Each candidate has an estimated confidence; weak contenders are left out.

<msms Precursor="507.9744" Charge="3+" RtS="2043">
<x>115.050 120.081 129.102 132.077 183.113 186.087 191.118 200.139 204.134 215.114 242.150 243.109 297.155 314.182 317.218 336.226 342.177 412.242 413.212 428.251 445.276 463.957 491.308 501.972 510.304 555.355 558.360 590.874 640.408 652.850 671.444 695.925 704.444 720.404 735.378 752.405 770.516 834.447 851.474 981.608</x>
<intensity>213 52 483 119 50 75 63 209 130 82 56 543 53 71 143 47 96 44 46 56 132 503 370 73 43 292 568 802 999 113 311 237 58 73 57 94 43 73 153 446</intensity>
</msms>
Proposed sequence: GGQVAKPNVILQIGK (very high)
Modified residues: none | Cleavages seen: 11 of 14 | Precursor neutral mass: 1520.901 Da | Order taken from the database: P7-N8, G14-K15
Ion assignments: {"b2": 115.050, "y1-H2O": 129.102, "int(GQ)": 186.087, "int(AK)": 200.139, "y2": 204.134, "a3": 215.114, "int(LQ)": 242.150, "b3": 243.109, "a4": 314.182, "y3": 317.218, "y6 2+": 336.226, "b4": 342.177, "b5": 413.212, "y4-NH3": 428.251, "y4": 445.276, "y9 2+": 491.308, "parent-H2O 3+": 501.972, "y10 2+": 555.355, "y5": 558.360, "y11 2+": 590.874, "y12 2+": 640.408, "y6": 671.444, "y13-NH3 2+": 695.925, "y13 2+": 704.444, "b8-NH3": 735.378, "b8": 752.405, "y7": 770.516, "b9-NH3": 834.447, "b9": 851.474, "y9": 981.608}

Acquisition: Conditions of this sample: run type: standard. For these spectra the fragmentation method was HCD. These are synthetic peptides, not a digest.